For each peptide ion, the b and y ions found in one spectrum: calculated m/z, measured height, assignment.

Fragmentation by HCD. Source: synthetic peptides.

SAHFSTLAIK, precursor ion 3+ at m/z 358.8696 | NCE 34
147.113(100) (y1)
159.076(9) (b2)
260.197(45) (y2)
296.135(60) (b3)
331.234(33) (y3)
443.204(21) (b4)
444.318(10) (y4)
530.236(6) (b5)

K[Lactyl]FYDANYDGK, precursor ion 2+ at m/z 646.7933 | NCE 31
147.113(12) (y1)
204.134(38) (y2)
319.161(28) (y3)
348.192(39) (b2)
391.669(1) (y7^2+)
406.185(1) (b6^2+)
473.201(1) (y8^2+)
482.225(20) (y4)
487.716(1) (b7^2+)
511.255(18) (b3)
546.735(2) (y9^2+)
596.267(20) (y5)
626.282(6) (b4)
667.305(32) (y6)
697.319(1) (b5)
782.332(38) (y7)
811.362(2) (b6)
945.395(100) (y8)
1089.452(1) (b8)
1092.463(36) (y9)

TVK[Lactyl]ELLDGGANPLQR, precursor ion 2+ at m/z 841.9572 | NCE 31
175.119(100) (y1)
201.123(15) (b2)
401.239(9) (b3)
416.262(4) (y3)
513.314(20) (y4)
530.282(28) (b4)
627.357(11) (y5)
634.330(1) (b12^2+)
643.366(5) (b5)
741.899(4) (y13^2+)
755.416(5) (y7)
812.437(22) (y8)
927.464(16) (y9)
985.520(21) (b9)
1040.548(27) (y10)
1153.632(36) (y11)
1282.675(8) (y12)
1482.791(6) (y13)

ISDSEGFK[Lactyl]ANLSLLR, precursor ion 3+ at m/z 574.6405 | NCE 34
175.119(65) (y1)
201.123(41) (b2)
288.203(20) (y2)
316.150(8) (b3)
401.287(15) (y3)
403.182(5) (b4)
488.319(78) (y4)
493.803(7) (y8^2+)
601.403(43) (y5)
660.370(6) (y11^2+)
715.446(59) (y6)
736.315(15) (b7)
786.483(100) (y7)
986.599(28) (y8)
1190.689(14) (y10)

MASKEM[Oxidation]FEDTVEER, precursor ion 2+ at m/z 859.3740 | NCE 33
175.119(39) (y1)
304.162(45) (y2)
433.204(56) (y3)
532.273(24) (y4)
586.250(3) (y9^2+)
633.320(45) (y5)
748.347(67) (y6)
877.390(70) (y7)
1024.458(100) (y8)
1171.494(60) (y9)
1300.536(71) (y10)

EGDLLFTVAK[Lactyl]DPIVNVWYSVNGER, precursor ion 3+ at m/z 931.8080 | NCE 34
175.119(11) (y1)
181.095(1) (y3^2+)
187.071(2) (b2)
302.098(16) (b3)
304.162(2) (y2)
361.183(6) (y3)
415.182(12) (b4)
475.226(11) (y4)
528.266(11) (b5)
574.294(9) (y5)
612.294(1) (y10^2+)
631.319(1) (b11^2+)
661.326(42) (y6)
675.335(7) (b6)
679.846(3) (b12^2+)
736.388(1) (b13^2+)
766.896(1) (y13^2+)
776.383(5) (b7)
824.390(66) (y7)
875.451(6) (b8)
946.488(5) (b9)
1010.469(100) (y8)
1109.537(16) (y9)
1146.604(3) (b10)
1223.580(46) (y10)
1261.631(9) (b11)
1322.649(25) (y11)
1435.733(2) (y12)
1471.768(1) (b13)
1532.786(12) (y13)
1647.812(5) (y14)

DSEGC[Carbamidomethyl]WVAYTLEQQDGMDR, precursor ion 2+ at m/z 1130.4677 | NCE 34
175.119(42) (y1)
389.130(8) (b4)
478.208(59) (y4)
549.161(9) (b5)
593.235(6) (y5)
735.240(9) (b6)
834.309(7) (b7)
849.352(24) (y7)
978.395(25) (y8)
1091.479(32) (y9)
1192.526(61) (y10)
1355.590(58) (y11)
1426.627(100) (y12)
1525.695(29) (y13)
1711.774(10) (y14)

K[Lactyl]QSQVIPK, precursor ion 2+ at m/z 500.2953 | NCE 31
147.113(43) (y1)
244.166(100) (y2)
272.640(1) (b4^2+)
329.182(22) (b2)
357.250(5) (y3)
416.214(4) (b3)
456.318(2) (y4)
544.273(10) (b4)
584.377(1) (y5)
643.341(16) (b5)
671.409(26) (y6)
756.425(4) (b6)
799.467(3) (y7)
853.478(2) (b7)

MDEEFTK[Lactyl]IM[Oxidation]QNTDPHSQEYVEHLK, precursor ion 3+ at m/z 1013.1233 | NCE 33
147.113(30) (y1)
247.075(84) (b2)
260.197(31) (y2)
376.117(68) (b3)
397.256(50) (y3)
505.160(26) (b4)
526.298(32) (y4)
625.367(18) (y5)
635.315(35) (y10^2+)
683.841(31) (y11^2+)
1132.563(58) (y9)
1366.675(100) (y11)
1481.702(24) (y12)